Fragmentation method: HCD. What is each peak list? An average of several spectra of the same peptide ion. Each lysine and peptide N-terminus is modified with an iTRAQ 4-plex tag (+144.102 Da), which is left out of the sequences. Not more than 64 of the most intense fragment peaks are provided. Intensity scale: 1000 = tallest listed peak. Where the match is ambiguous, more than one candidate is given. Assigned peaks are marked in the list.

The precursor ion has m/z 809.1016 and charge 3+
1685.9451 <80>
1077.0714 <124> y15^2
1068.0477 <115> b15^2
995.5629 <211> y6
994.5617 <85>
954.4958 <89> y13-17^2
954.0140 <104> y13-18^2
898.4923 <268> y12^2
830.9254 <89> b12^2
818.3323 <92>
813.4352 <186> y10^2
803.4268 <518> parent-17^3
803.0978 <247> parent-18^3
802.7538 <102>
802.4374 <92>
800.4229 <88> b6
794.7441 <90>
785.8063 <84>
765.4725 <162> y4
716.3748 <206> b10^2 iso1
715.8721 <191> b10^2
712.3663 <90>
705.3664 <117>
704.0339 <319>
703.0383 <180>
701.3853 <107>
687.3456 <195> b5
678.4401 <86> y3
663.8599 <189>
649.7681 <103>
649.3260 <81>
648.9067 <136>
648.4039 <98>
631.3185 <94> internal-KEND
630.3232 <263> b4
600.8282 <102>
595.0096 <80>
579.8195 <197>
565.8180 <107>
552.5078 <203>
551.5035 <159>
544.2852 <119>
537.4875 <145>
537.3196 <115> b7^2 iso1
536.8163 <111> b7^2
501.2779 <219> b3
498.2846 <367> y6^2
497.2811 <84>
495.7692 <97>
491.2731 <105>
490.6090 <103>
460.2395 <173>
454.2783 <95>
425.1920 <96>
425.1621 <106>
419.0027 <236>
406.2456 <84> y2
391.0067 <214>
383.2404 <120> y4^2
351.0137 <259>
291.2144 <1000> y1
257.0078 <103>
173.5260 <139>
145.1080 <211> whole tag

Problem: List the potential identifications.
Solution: QVEEGIKENDTESKDK
Confidence: secure